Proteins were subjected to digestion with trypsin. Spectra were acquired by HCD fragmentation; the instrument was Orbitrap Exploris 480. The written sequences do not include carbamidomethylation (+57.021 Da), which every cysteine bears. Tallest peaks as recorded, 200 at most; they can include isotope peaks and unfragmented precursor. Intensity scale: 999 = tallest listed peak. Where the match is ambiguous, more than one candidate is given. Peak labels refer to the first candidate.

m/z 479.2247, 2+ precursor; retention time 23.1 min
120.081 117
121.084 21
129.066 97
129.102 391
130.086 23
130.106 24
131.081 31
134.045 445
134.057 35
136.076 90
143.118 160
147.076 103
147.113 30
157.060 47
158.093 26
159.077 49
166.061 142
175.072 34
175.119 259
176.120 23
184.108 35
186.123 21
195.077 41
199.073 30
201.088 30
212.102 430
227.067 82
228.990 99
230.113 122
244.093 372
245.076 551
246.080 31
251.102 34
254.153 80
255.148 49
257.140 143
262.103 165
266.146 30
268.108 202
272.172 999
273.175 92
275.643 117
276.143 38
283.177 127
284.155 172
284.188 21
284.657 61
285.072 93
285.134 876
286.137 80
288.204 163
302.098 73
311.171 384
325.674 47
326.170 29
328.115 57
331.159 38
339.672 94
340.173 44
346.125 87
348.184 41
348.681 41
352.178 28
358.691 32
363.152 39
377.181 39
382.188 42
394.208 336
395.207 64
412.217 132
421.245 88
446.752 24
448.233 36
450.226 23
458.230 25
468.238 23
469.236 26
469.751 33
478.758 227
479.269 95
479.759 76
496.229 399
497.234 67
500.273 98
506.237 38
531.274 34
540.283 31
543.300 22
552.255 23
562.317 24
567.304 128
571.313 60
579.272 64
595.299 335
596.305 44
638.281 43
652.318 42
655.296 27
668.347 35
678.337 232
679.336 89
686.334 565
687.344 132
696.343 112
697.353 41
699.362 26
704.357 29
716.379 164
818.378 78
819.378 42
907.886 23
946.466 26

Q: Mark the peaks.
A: 134.045 (y1) | 262.103 (y2) | 363.152 (y3) | 285.134 (b2) | 382.188 (b3) | 496.229 (b4) | 595.299 (b5) | 696.343 (b6) | 348.681 (b6²⁺) | 244.093 (y2-H2O) | 245.076 (y2-NH3) | 346.125 (y3-NH3) | 678.337 (b6-H2O) | 339.672 (b6-H2O²⁺) | 257.140 (a2) | 468.238 (a4) | 567.304 (a5) | 668.347 (a6) | 311.171 (int PNV) | 412.217 (int PNVT) | 448.233 (int HPNV) | 120.081 (F immonium) | 121.084 (F immonium M+1) | 246.080 (y2-NH3 M+1) | 286.137 (b2 M+1) | 340.173 (b6-H2O²⁺ M+1) | 497.234 (b4 M+1) | 596.305 (b5 M+1) | 679.336 (b6-H2O M+1) | 697.353 (b6 M+1)

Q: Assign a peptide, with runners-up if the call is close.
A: FHPNVTQD - 99%